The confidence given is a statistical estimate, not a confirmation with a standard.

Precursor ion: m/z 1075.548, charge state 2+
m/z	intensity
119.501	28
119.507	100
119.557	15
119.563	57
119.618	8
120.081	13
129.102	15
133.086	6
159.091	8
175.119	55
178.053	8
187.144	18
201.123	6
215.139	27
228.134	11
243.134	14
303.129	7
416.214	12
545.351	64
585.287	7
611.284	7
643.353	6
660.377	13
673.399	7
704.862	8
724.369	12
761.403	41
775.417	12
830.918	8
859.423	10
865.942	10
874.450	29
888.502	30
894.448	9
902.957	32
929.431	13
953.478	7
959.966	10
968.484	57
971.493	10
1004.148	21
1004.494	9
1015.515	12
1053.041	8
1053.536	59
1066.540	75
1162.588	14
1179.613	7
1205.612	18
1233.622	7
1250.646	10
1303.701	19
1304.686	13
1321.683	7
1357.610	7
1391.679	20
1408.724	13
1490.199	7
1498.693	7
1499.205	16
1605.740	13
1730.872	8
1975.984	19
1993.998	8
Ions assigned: precursor-H2O++ (1066.54) | y4 (545.35) | y18++ (968.48) | y1 (175.12) | y14++ (761.40) | y17++ (902.96) | y16++ (874.45) | b2 (215.14) | y13-NH3 (1391.68) | b19 (1975.98) | a2 (187.14) | y10-NH3 (1162.59) | int(EL) (243.13) | y5 (660.38) | imm. F (120.08) | y13 (1408.72) | b16 (1605.74) | b7-H2O (724.37) | y9-NH3 (1015.52) | y7-NH3 (859.42) | b10 (971.49) | y18-NH3++ (959.97) | y16-NH3++ (865.94) | y11 (1250.65) | y17-NH3++ (894.45) | y16-NH3 (1730.87) | y13++ (704.86) | b10-H2O (953.48) | y11-NH3 (1233.62) | y10 (1179.61) | b6-H2O (611.28) | y12 (1321.68) | int(LS) (201.12) | y5-NH3 (643.35)
Peptide call: TLMGPELSAAFGVSEDTLRR 0.99
PTMs: none; Calculated monoisotopic mass: 2149.0838 Da; Matched intensity: 55%; Bonds covered: 11 of 19; Observed mass: 2149.081 Da

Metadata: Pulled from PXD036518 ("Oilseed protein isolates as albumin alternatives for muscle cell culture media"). The sample: organism: Glycine max; material: soybean protein isolate; extract: alkaline extraction, acid precipitation, soluble at pH 7.2, ultrafiltration 3 kDa. Protein cleavage by trypsin. Instrument: Orbitrap Exploris 480, HCD.